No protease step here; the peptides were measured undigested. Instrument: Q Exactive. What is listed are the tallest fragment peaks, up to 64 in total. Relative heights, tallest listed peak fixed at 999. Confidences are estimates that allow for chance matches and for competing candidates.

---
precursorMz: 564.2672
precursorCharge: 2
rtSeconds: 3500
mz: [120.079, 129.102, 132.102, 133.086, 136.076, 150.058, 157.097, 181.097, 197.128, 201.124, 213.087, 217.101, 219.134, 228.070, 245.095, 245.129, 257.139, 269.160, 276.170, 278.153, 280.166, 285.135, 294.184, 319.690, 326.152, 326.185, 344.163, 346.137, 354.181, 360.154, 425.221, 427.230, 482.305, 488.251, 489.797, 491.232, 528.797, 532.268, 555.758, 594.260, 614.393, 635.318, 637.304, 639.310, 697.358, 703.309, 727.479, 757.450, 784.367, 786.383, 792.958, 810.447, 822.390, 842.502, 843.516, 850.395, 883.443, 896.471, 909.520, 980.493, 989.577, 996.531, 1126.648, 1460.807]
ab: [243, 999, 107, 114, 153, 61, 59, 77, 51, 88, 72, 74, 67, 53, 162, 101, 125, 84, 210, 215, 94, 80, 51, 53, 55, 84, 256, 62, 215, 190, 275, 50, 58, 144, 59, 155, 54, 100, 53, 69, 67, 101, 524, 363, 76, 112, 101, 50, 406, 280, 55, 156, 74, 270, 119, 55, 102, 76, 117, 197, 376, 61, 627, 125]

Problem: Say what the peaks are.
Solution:
120.079  Imm-F
150.058  y1
181.097  b2-CH4SO
217.101  a2
245.095  b2
278.153  y2
280.166  b3-CH4SO
326.152  b3-H2O
344.163  b3
360.154  int. FPD
425.221  y3
427.230  b4-CH4SO
488.251  int. PDFK
491.232  b4
532.268  prec-CH4SO++
555.758  prec-NH3++
637.304  y5
639.310  b6-CH4SO
703.309  b6
784.367  y6
786.383  b7-CH4SO
883.443  y7
980.493  y8

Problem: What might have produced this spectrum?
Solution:
* M[Oxidation]PVFPDFKM [99%]